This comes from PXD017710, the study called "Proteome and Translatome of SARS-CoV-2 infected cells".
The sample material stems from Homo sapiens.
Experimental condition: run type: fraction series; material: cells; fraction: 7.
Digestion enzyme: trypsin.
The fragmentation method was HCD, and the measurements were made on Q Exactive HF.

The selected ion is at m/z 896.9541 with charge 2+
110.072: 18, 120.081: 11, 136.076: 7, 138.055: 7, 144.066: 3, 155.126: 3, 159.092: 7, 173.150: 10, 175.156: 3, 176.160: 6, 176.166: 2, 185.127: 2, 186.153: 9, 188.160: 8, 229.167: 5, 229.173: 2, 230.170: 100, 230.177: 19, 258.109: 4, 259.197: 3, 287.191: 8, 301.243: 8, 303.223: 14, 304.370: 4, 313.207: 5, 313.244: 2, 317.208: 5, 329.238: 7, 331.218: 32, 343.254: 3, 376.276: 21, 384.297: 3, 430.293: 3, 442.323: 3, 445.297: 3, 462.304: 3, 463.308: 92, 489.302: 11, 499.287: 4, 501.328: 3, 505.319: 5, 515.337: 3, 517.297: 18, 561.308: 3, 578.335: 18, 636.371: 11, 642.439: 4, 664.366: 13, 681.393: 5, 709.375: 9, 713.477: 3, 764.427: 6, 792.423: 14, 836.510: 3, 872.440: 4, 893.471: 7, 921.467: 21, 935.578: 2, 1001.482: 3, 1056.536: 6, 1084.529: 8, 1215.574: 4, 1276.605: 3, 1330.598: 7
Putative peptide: [TMT6plex]-TWFQEYMN[Deamidated]SK[TMT6plex]
Estimated confidence: 99%
Modified residues: a TMT 6/10/11-plex tag on the N-terminus, deamidation on N8 and a TMT 6/10/11-plex tag on K10
Monoisotopic mass: 1791.8908 Da
Mass error: +1.6 ppm
From protein: Nuclear pore complex protein Nup93 (NUP93, Q8N1F7)
Position in protein: 350-359
Taxon: Homo sapiens
Neutral mass: 1791.894 Da
Order not shown by the fragments: none
Matched peaks: 120.081 -> F immonium; 136.076 -> Y immonium; 159.092 -> W immonium; 230.170 -> tag ion; 258.109 -> int. QE; 303.223 -> a1; 331.218 -> b1; 376.276 -> y1; 445.297 -> y2-H2O; 463.308 -> y2; 489.302 -> a2; 499.287 -> b2-H2O; 517.297 -> b2; 561.308 -> y3-NH3; 578.335 -> y3; 636.371 -> a3; 664.366 -> b3; 709.375 -> y4; 764.427 -> a4; 792.423 -> b4; 872.440 -> y5; 893.471 -> a5; 921.467 -> b5; 1001.482 -> y6; 1056.536 -> a6; 1084.529 -> b6; 1215.574 -> b7; 1276.605 -> y8; 1330.598 -> b8